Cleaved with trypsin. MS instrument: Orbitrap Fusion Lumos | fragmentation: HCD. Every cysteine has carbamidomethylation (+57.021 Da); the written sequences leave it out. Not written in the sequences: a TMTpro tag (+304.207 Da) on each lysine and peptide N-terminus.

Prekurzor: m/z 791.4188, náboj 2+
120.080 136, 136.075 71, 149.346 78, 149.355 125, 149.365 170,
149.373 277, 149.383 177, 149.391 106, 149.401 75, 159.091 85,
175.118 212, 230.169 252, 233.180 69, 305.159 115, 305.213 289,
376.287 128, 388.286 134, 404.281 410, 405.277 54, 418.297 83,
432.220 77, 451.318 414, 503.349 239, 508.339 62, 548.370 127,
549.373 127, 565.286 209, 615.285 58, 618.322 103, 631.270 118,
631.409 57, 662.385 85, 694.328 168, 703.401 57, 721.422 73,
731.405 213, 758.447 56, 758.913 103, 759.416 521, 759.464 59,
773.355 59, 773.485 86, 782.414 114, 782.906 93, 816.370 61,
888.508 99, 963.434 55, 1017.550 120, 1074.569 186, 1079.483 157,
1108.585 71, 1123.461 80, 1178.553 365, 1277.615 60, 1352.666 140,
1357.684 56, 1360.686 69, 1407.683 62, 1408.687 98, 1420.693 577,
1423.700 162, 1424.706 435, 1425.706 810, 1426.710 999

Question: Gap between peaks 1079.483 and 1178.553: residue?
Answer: The distance between the peaks is 99.070, which fits the residue mass of valine (V), 99.068.

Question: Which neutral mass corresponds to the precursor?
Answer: With 1.00728 as the proton mass, (m/z − 1.00728) × 2 = 1580.823 Da.

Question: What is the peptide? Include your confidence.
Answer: VVQQEEGWFR, probability 99%

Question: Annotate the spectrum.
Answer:
120.080,F immonium
159.091,W immonium
175.118,y1
305.159,y2-NH3
305.213,cleaved tag
376.287,a1
404.281,b1
503.349,b2
565.286,y4
631.409,b3
694.328,y5
759.464,b4
782.414,p-H2O++
782.906,p-NH3++
888.508,b5
1017.550,b6
1074.569,b7
1079.483,y8
1178.553,y9

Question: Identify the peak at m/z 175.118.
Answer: At m/z 175.118: y1, corresponding to the last residue (R), charge 1+.

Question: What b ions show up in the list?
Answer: b1, b2, b3, b4, b5, b6 and b7.

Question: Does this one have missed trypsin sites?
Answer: Count: 0.

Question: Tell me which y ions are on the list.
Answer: y1, y4, y5, y8 and y9.